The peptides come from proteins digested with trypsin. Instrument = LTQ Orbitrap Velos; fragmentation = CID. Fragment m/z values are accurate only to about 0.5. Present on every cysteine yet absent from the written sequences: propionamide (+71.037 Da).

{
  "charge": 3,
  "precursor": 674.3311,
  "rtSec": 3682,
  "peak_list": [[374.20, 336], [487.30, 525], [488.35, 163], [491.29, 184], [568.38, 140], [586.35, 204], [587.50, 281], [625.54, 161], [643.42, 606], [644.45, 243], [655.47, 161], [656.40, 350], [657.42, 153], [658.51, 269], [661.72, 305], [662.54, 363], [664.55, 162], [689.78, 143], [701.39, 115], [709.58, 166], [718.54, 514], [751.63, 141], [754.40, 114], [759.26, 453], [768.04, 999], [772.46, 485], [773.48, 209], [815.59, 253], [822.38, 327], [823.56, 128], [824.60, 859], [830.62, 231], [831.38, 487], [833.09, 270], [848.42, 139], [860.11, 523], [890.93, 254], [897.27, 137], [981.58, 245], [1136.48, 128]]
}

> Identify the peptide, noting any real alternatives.
- EVQTQDFGCGLEGVLAQR, very high

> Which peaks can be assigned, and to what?
y3 374.20; y4 487.30; y5 586.35; y6 643.42; y7 772.46; y11++ 587.50; y15++ 833.09; y16++ 897.27; b6 701.39; b7 848.42; b10 1136.48; b11++ 625.54; b12++ 689.78; b14++ 768.04; b15++ 824.60; b16++ 860.11; y7-H2O 754.40; b7-NH3 831.38; b15-H2O++ 815.59; y5-H2O or b5-H2O 568.38; y13-H2O++ or b13-H2O++ 709.58; y13++ or b13++ 718.54; y4 isotope 488.35; y6 isotope 644.45; y7 isotope 773.48

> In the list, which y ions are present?
y3, y4, y5, y6, y7, y11, y15 and y16.